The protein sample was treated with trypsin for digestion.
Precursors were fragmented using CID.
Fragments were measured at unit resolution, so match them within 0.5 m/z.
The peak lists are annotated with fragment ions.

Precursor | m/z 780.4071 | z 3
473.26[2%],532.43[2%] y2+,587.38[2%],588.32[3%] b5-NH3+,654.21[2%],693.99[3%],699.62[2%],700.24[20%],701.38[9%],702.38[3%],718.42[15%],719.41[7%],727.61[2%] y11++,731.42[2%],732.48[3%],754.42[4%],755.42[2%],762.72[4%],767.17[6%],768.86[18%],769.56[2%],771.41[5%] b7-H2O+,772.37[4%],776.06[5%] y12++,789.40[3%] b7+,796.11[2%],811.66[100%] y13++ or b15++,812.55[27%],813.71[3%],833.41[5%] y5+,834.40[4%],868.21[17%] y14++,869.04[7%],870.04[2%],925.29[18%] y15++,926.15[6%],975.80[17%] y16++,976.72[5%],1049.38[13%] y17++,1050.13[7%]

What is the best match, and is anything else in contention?
EIFTNLAPFSEVSADGEK(tmt)R (prob. 0.99)

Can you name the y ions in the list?
y2, y5, y11, y12, y14, y15, y16 and y17.